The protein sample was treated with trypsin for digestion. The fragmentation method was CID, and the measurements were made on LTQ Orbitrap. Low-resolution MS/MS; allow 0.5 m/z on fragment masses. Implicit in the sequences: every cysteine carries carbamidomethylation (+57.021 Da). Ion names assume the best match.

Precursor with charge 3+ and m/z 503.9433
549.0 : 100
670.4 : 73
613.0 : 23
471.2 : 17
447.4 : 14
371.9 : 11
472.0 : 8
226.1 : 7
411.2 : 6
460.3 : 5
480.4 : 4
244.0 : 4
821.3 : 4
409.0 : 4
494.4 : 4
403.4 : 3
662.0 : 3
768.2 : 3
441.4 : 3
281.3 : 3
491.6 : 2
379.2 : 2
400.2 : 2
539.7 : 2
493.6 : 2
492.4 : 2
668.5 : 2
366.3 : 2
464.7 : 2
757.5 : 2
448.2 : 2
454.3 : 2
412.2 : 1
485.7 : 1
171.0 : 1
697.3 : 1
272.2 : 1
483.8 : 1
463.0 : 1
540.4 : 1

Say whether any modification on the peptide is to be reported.
No, none to report.

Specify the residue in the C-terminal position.
Arginine, R.

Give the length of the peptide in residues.
Peptide length = 14 residues.

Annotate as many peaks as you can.
371.9 -> y6++, 409.0 -> y11+++, 447.4 -> y12+++, 480.4 -> y13+++, 549.0 -> y10++, 613.0 -> y11++, 670.4 -> y12++

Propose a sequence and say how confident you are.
{"AVDKPAGEVSRPQR": "high, 99%"}